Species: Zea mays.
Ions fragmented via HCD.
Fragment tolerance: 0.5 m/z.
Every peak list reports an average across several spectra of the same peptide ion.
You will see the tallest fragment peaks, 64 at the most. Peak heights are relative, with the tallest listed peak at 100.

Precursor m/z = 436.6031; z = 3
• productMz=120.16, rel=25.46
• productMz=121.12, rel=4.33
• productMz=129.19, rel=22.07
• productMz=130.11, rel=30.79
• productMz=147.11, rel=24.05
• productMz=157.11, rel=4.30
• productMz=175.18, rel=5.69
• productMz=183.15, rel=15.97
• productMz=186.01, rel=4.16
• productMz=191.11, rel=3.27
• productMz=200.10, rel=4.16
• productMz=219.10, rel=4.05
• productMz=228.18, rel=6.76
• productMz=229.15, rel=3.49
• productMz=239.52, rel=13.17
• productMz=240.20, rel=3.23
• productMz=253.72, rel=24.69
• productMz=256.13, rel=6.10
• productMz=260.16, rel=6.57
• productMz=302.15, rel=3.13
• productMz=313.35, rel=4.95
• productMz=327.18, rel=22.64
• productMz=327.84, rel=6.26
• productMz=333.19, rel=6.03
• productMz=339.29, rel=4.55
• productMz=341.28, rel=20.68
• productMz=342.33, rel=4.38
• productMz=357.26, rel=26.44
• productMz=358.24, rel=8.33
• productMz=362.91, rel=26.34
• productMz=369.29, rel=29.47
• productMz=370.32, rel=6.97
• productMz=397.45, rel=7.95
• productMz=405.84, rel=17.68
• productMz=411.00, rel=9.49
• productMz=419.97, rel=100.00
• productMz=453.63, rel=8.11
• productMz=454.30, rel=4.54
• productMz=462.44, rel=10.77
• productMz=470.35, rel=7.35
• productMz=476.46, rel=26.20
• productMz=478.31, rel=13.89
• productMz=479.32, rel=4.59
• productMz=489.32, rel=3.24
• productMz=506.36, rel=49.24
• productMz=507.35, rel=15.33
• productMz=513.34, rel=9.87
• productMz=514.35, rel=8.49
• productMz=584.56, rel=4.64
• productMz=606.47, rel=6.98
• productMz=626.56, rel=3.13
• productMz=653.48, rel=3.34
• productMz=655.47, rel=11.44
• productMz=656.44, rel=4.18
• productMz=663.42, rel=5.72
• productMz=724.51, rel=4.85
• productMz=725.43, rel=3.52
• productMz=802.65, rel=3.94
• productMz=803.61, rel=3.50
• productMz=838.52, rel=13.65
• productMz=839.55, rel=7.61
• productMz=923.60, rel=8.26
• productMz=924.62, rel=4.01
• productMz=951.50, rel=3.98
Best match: RVIHFANLPLK
Probability correct: 99%
Other candidates: n/a
Modified residues: none
Formula: C62H102N18O13
Calculated mass: 1306.7874 Da
Explained intensity: 71%
Order not fixed by the main ion series: R1-V2
Peak identities:
ion	m/z
F immonium	120.16
y1-17	130.11
y1	147.11
a2	228.18
b4^2	253.72
b2	256.13
y2	260.16
b5^2	327.18
y3-18	339.29
a3	341.28
y3	357.26
y3 13C	358.24
b6^2	362.91
b3	369.29
b3 13C	370.32
b7-18^2	411.00
b7^2	419.97
b8^2	476.46
a4	478.31
b4-17	489.32
b4	506.36
b4 13C	507.35
y5	584.56
b5	653.48
y6	655.47
y6 13C	656.44
b6	724.51
y7	802.65
b7	838.52
b7 13C	839.55
b8	951.50